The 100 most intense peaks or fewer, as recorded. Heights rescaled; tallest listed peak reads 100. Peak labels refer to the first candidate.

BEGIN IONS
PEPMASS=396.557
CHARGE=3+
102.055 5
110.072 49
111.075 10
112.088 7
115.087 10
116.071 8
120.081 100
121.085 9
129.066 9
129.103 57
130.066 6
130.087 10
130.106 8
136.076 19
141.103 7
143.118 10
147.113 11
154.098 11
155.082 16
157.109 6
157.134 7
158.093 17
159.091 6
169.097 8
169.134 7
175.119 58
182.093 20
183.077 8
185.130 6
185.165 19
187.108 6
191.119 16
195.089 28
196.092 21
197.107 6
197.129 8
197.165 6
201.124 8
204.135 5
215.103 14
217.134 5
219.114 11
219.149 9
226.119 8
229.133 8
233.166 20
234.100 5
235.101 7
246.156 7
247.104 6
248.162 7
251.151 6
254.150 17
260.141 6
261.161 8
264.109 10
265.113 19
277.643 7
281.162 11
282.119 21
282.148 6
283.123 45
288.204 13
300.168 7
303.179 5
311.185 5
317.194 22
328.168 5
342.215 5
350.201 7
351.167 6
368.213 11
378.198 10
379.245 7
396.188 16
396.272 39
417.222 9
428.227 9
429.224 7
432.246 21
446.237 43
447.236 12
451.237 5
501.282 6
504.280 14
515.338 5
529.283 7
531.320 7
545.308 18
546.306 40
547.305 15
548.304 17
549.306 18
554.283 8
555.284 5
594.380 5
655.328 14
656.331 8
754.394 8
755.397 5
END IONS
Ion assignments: 175.119 [y_1+]; 246.156 [y_2+]; 317.194 [y_3+]; 446.237 [y_4+]; 545.308 [y_5+]; 342.215 [b_3+]; 546.306 [b_5+]; 157.109 [y_1-H2O+]; 158.093 [y_1-NH3+]; 229.133 [y_2-NH3+]; 300.168 [y_3-NH3+]; 428.227 [y_4-H2O+]; 226.119 [b_2-NH3+]; 529.283 [b_5-NH3+]; 254.150 [int GPV]; 102.055 [immonium E]; 112.088 [immonium R-NH3]; 120.081 [immonium F]; 121.085 [immonium F isotope]; 447.236 [y_4+ isotope]; 547.305 [b_5+ isotope]
Putative peptide: KNVFGPVEAAR, 99%
Modified residues: none; Calculated monoisotopic mass: 1186.6459 Da; Bonds covered: 7 of 10; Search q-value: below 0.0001; Protein match: DUF2423 domain-containing protein (NCU06214, Q7SBA9); Organism: Neurospora crassa; Measured neutral mass: 1186.649 Da

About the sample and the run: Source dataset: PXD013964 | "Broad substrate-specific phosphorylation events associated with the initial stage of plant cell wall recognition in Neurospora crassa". The sample is from Neurospora crassa. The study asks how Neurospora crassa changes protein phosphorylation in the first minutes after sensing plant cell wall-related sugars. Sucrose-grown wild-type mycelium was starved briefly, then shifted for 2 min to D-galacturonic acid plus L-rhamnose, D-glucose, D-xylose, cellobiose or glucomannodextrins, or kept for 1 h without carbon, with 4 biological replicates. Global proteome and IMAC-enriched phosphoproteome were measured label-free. Sample conditions: strain: FGSC 2489; genotype: wild type; medium: Vogel's salts, pre-grown on 2% sucrose; treatment: D-xylose; dose: 2 mM; time: 2 minute. Digestion enzyme: trypsin. Mass spectrometer: Q Exactive.